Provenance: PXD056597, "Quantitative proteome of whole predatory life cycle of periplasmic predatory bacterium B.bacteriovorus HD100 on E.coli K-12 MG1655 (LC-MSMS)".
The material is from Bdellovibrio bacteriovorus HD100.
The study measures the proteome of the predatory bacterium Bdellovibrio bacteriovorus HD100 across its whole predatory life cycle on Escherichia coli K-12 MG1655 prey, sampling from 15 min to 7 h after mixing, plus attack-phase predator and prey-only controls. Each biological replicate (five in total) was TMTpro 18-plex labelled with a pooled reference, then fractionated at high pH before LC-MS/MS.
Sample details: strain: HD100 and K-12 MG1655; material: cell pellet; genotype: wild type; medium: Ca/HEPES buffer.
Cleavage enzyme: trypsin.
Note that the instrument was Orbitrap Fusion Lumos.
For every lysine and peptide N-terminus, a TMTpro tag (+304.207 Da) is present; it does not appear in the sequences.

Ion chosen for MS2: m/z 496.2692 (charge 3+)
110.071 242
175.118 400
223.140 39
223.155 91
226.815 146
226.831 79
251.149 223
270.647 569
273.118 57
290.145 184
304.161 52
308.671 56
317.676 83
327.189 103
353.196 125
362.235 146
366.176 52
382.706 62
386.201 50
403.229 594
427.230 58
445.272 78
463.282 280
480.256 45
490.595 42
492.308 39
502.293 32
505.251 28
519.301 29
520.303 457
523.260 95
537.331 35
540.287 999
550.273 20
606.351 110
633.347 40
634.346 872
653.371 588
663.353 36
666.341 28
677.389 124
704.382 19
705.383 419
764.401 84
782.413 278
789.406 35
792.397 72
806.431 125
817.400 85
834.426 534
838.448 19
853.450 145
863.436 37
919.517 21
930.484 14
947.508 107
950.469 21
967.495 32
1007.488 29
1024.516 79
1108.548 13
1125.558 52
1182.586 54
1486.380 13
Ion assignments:
y1 +R: 175.118
y2 +D: 290.145
y3 +L: 403.229
y4 +H: 540.287
y4 2+: 270.647
y5 +I: 653.371
y5 2+: 327.189
y6 +E: 782.413
y7 +A: 853.450
y7 2+: 427.230
y8 +N: 967.495
y9 +G: 1024.516
y10 +T: 1125.558
b1 +G: 362.235
b2 +T: 463.282
b3 +G: 520.303
b4 +N: 634.346
b5 +A: 705.383
b6 +E: 834.426
b7 +I: 947.508
y2-NH3: 273.118
y3-NH3: 386.201
y4-NH3: 523.260
y6-H2O: 764.401
y6-H2O 2+: 382.706
y8-NH3: 950.469
y9-NH3: 1007.488
b2-H2O: 445.272
b3-H2O: 502.293
b6-NH3: 817.400
b7-NH3: 930.484
a3: 492.308
a4: 606.351
a5: 677.389
a6: 806.431
a7: 919.517
prec-NH3 3+: 490.595
internal-IH-CO: 223.155
internal-IH: 251.149
internal-HLD: 366.176
Imm-H: 110.071
Interpretation: GTGNAEIHLDR, firm, 99%
Monoisotopic mass: 1485.7860 Da; Intensity explained: 89%; Source protein: Transcription termination factor Rho (rho, Q6MRL2); Organism: Bdellovibrio bacteriovorus; Neutral mass: 1485.786 Da